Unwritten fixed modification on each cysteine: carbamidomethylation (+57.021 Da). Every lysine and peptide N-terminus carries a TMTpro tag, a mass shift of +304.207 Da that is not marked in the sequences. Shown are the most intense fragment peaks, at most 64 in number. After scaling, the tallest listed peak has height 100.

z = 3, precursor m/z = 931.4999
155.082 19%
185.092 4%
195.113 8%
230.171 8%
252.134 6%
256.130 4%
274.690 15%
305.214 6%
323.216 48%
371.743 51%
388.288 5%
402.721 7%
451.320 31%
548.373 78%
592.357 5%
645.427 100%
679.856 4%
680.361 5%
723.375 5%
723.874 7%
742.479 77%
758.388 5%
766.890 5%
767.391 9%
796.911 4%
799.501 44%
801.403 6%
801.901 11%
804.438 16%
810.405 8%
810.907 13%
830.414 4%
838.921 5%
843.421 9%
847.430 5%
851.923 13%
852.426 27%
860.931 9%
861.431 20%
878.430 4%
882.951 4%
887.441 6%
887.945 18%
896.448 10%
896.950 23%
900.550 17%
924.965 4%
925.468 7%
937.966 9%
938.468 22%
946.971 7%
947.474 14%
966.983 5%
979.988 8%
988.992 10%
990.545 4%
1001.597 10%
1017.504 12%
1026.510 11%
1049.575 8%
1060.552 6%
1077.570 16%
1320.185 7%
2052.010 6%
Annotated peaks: 451.32: y1+ +K; 548.37: y2+ +P; 274.69: y2++; 645.43: y3+ +P; 323.22: y3++; 742.48: y4+ +P; 371.74: y4++; 799.50: y5+ +G; 900.55: y6+ +T; 1001.60: y7+ +T; 592.36: b2+ +MR; 804.44: b4+ +PD; 402.72: b4++; 990.55: b6+ +VS; 1077.57: b7+ +S; 679.86: b10++ +PPS; 723.38: b11++ +S; 766.89: b12++ +S; 810.41: b13++ +S; 860.93: b14++ +T; 896.45: b15++ +A; 946.97: b16++ +T; 1060.55: b7-NH3+; 801.40: b13-H2O++; 851.92: b14-H2O++; 887.44: b15-H2O++; 937.97: b16-H2O++; 988.99: b17-NH3++; 1049.58: a7+; 155.08: internal GP; 185.09: internal SP; 195.11: internal PP; 252.13: internal GPP; 256.13: internal TGP; 305.21: whole tag; 680.36: b10++ iso1; 723.87: b11++ iso1; 767.39: b12++ iso1; 801.90: b13-H2O++ iso1; 810.91: b13++ iso1; 947.47: b16++ iso1
Potential peptides:
- MRPDVSSPPSSSSTATTGPPPK (0.99)
Formula: C107[13C]14H200N28[15N]4O40S; Backbone bonds with an ion: 16 of 21; Source protein: Glucocorticoid receptor (NR3C1, P04150); Protein positions: 398-419; Protein's organism: Homo sapiens; Measured neutral mass: 2791.478 Da; Cleavage: one end was not made by the enzyme

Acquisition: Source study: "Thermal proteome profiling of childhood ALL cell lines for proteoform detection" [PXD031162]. The material is from Homo sapiens. Thermal proteome profiling of 20 childhood B cell precursor acute lymphoblastic leukemia cell lines was used to detect functional proteoform groups from peptide melting curves and to link proteoform thermal stability to drug sensitivity. Each TMTpro 16-plex set combines eight heating temperatures (41–63 °C) of two cell lines and was deeply fractionated by HiRIEF before LC-MS/MS. Cleaved with trypsin. MS instrument: Q Exactive HF | fragmentation: HCD.